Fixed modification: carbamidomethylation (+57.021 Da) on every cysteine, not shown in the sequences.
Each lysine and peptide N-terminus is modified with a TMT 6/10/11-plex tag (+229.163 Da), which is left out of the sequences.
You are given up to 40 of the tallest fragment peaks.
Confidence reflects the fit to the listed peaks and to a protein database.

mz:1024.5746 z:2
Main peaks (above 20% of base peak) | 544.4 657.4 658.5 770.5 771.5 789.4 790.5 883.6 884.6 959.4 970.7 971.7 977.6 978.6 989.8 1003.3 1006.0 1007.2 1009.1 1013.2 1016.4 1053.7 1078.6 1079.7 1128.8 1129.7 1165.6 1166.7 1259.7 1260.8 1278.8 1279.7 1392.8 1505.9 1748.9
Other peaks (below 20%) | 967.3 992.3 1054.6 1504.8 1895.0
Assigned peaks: 544.4 (b3), 657.4 (b4), 658.5 (b4 13C), 770.5 (b5), 771.5 (b5 13C), 789.4 (y7), 883.6 (b6), 970.7 (b7), 977.6 (y9), 1016.4 (prec-NH3++), 1053.7 (b8-H2O), 1078.6 (y10), 1128.8 (b9), 1165.6 (y11), 1259.7 (b10), 1278.8 (y12), 1504.8 (y14)
Candidate: ANELLLSTGMPGSFLIR
Confidence: confident
Other contenders: none
Molecular formula: C89[13C]4H155N22[15N]O26S | Calculated mass: 2047.1339 Da | Share of listed intensity explained: 47% | Backbone bonds with an ion: 8 of 16 | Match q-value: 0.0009 | Precursor neutral mass: 2047.135 Da

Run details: The sample was obtained from Homo sapiens. Sample conditions: fraction: 2. Protease: trypsin. Mass spectrometer Orbitrap Fusion Lumos, fragmentation CID. MS2 resolution: low (0.5 m/z tolerance).